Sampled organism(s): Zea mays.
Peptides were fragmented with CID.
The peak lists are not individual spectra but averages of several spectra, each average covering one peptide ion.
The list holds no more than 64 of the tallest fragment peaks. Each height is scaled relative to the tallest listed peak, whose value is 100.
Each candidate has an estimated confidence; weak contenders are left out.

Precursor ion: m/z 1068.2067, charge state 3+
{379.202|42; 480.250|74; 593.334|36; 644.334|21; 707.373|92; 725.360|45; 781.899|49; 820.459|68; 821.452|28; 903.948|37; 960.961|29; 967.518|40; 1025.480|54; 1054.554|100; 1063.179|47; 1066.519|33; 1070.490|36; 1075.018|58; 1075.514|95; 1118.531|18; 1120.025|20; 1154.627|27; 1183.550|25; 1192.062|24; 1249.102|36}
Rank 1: NLGKPVDLASQYYIDGADEVSFLNITGFR
Reliability: 90%
Could also be: none
Theoretical neutral mass: 3201.5982 Da; Intensity explained: 77%; Order not shown by the fragments: N1-L8, A9-Y13, D15-D18, G27-R29
Peaks accounted for:
379.202,y3
480.250,y4
593.334,y5
707.373,y6
725.360,b13^2
781.899,b14^2
820.459,y7
821.452,y7 M+1
960.961,b18^2
967.518,y8
1025.480,b19^2
1054.554,y9
1075.018,b20^2
1075.514,b20^2 M+1
1118.531,b21^2
1183.550,y21^2
1192.062,b22^2